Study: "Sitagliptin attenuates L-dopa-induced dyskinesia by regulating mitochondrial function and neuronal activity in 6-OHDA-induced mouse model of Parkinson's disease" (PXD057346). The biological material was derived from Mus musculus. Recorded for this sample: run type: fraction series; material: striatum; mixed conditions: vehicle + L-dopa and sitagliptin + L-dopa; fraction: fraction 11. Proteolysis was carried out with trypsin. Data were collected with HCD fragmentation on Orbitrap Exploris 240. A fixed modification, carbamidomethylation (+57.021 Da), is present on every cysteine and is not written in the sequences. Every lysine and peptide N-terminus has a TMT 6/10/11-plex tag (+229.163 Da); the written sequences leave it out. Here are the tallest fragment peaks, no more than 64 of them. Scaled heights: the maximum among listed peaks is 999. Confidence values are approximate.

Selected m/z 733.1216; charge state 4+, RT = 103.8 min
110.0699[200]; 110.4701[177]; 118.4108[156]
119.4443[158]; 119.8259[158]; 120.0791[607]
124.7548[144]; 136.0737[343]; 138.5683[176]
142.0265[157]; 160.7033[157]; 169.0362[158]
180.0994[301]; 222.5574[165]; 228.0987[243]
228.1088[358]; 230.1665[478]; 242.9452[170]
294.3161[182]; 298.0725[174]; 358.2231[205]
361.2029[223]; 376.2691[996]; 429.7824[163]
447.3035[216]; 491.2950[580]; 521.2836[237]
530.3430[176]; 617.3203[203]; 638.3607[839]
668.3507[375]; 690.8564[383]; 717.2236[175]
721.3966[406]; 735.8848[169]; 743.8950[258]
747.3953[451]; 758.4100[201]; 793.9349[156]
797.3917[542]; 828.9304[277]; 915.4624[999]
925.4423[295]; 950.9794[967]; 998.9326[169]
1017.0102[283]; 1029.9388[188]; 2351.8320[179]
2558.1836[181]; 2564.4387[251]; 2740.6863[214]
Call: QYFEQFGKVEDAMLM(+15.99)FDK
Match probability: 65%
Next best: QYFEQFGKVEDAM(+15.99)LMFDK (confidence 35%)
Neutral mass: 2928.457 Da
Assigned peaks, taking the likeliest candidate:
120.0791  imm F
136.0737  imm Y
230.1665  whole tag
358.2231  b(1)
376.2691  y(1)
491.2950  y(2)
521.2836  b(2)
638.3607  y(3)
668.3507  b(3)
721.3966  y(4)-CH4SO
743.8950  b(8)++
797.3917  b(4)
915.4624  b(11)++
925.4423  b(5)
950.9794  b(12)++